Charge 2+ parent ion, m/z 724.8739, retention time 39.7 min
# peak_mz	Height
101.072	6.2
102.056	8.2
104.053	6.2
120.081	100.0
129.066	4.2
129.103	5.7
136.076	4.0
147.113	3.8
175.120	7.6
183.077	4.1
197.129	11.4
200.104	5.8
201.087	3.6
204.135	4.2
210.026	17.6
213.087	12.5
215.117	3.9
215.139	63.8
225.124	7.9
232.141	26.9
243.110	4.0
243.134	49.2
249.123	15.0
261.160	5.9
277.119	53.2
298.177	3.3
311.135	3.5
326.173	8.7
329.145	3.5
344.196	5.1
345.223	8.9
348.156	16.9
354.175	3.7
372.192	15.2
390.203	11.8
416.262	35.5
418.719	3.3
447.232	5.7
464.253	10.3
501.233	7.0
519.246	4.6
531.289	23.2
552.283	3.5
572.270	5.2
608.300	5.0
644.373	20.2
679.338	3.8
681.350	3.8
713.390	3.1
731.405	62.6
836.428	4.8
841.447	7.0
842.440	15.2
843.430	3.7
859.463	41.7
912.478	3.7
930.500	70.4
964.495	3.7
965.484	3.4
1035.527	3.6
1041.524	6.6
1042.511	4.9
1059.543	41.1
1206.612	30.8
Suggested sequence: ELFEAQSLDAIGR
Est. probability: 99%
Modified residues: none; Precursor mass error: +1.8 ppm; Share of listed intensity explained: 84%; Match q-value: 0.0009; Organism: Gallus gallus; Measured neutral mass: 1447.733 Da; Residues whose order the peaks leave open: E1-L2
Explained peaks: 101.072 is immonium Q, 102.056 is a1, 120.081 is immonium F, 175.120 is y1, 183.077 is internal EA-H2O, 200.104 is internal AQ, 201.087 is internal EA, 215.117 is y2-NH3, 215.139 is a2, 225.124 is b2-H2O, 232.141 is y2, 243.134 is b2, 249.123 is internal FE-CO, 261.160 is internal LF, 277.119 is internal FE, 311.135 is internal EAQ-H2O, 329.145 is internal EAQ, 345.223 is y3, 348.156 is internal FEA, 372.192 is b3-H2O, 390.203 is b3, 416.262 is y4, 501.233 is b4-H2O, 519.246 is b4, 531.289 is y5, 572.270 is b5-H2O, 644.373 is y6, 713.390 is y7-H2O, 731.405 is y7, 841.447 is y8-H2O, 842.440 is y8-NH3, 859.463 is y8, 930.500 is y9, 1041.524 is y10-H2O, 1042.511 is y10-NH3, 1059.543 is y10, 1206.612 is y11

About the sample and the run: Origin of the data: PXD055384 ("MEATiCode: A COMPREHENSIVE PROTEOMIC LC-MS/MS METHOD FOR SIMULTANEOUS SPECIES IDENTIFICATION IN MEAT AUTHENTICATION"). Conditions of this sample: extract: ammonium bicarbonate protein extract, tryptic digest. Digest: trypsin. Instrument: Q Exactive; fragmentation: HCD.